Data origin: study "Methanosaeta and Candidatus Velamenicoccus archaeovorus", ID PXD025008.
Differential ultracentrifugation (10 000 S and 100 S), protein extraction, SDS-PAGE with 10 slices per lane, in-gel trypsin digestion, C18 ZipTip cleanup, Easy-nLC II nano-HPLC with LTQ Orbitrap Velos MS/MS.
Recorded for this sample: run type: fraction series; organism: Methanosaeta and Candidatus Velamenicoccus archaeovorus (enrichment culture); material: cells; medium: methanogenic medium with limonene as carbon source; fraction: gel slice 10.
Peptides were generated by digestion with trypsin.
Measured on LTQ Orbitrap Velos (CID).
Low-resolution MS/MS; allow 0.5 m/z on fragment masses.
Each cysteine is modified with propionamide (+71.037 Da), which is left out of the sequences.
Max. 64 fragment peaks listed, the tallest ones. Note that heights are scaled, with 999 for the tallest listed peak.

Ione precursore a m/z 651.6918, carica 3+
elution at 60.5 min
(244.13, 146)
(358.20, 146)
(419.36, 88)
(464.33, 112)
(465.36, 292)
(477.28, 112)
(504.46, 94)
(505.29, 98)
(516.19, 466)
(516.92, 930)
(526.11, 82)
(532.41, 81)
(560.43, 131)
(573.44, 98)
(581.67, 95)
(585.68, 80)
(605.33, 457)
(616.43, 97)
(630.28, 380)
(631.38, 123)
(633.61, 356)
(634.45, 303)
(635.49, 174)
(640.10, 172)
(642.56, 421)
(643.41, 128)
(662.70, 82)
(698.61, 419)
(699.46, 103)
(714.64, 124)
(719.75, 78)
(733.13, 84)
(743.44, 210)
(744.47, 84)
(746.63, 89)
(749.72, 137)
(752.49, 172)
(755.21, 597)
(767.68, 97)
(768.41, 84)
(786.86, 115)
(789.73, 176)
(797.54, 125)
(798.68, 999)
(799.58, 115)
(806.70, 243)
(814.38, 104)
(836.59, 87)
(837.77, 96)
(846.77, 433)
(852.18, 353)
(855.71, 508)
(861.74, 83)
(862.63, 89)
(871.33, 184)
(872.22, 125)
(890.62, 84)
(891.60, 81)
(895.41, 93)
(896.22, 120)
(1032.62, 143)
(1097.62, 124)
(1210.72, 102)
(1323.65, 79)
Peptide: VLELAGTIGDGALINASNPK
Assignment confidence: 99%
PTMs: none | Formula: C85H145N23O29 | Share of listed intensity explained: 38% | Bond coverage: 11 of 19 | Measured neutral mass: 1952.054 Da
Peak identities: 798.68 (b17^2); 755.21 (b16^2); 855.71 (b18^2); 516.19 (y5); 630.28 (y6); 806.70 (y17^2); 743.44 (y7); 244.13 (y2); 358.20 (y3); 749.72 (y16^2); 797.54 (b8 or y17-H2O^2); 1097.62 (b12); 714.64 (y15^2); 631.38 (y6 13C); 464.33 (y9^2); 1210.72 (b13); 744.47 (y7 13C); 1323.65 (b14); 719.75 (b15^2)